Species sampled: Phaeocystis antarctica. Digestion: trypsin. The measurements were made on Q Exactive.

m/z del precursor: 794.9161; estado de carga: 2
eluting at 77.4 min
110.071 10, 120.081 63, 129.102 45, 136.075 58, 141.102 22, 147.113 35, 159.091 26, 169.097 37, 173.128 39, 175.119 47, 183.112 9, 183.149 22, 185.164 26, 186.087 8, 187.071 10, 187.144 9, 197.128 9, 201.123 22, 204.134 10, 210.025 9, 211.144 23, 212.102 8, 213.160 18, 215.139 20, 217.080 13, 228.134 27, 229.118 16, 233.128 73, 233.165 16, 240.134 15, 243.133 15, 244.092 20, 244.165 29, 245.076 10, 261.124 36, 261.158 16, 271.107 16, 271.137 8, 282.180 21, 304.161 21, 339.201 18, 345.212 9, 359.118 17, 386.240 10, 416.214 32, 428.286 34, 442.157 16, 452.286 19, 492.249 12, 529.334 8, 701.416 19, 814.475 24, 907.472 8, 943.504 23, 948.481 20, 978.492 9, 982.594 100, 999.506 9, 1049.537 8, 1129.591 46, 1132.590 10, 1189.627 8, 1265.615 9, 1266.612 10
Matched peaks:
120.081 imm F
129.102 y1-H2O
147.113 y1
244.092 b3
244.165 y2
282.180 internal PAL
339.201 internal PALG
345.212 y3
359.118 b4
442.157 b5-H2O
452.286 internal PALGL
701.416 y7
982.594 y10
Best match: GGEDTFPALGLSVTPK (90%)
Modifications: none; Monoisotopic mass: 1587.8144 Da; Precursor mass error: +2.0 ppm; Intensity explained: 29%; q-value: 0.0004; Neutral mass: 1587.818 Da; Stretches of unproven order: G1-E3, T5-F6, P7-L9, G10-V13
Likely co-fragmented peptide: TVPYWEGDITPALK, 2+, precursor 795.42. Ions: b2 201.123, y4 428.286, y5 529.334, y9 943.504, y10 1129.591